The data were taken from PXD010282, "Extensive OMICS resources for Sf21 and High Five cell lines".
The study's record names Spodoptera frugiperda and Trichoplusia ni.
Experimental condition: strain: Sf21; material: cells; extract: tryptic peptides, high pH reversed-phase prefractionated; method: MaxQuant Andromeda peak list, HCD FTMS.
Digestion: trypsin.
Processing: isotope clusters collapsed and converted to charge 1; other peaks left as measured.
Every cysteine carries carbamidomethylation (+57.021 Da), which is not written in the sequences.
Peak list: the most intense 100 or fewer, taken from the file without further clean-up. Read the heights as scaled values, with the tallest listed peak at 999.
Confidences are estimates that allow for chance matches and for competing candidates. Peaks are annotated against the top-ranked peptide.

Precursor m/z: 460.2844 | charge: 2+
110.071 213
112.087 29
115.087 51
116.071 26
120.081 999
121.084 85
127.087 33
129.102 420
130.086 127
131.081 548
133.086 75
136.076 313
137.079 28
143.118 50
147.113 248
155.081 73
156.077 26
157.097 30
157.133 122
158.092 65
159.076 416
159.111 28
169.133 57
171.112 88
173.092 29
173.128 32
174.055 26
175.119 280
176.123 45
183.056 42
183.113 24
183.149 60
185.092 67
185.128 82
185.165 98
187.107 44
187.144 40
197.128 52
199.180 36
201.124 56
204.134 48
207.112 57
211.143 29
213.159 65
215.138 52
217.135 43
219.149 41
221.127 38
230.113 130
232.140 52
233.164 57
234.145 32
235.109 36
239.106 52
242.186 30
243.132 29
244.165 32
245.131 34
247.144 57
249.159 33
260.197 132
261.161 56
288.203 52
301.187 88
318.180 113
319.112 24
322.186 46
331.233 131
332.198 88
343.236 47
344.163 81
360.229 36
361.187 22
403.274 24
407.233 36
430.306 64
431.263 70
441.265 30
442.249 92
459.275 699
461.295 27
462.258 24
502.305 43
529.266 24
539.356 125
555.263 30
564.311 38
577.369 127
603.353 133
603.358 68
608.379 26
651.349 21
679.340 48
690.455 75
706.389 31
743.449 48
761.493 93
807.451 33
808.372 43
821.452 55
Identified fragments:
147.113	y1
260.197	y2
331.233	y3
430.306	y4
577.369	y5
690.455	y6
761.493	y7
159.076	b2
230.113	b3
129.102	y1-H2O
130.086	y1-NH3
242.186	y2-H2O
131.081	a2
318.180	internal-FVA
332.198	internal-ALF
360.229	internal-LFV
431.263	internal-ALFV
120.081	imm F
121.084	imm F isotope
Best match: SAALFVALK (confident)
Modifications: none; Theoretical neutral mass: 918.5539 Da; Intensity explained: 43%; Cleavages seen: 7 of 8; Order taken from the database: S1-A2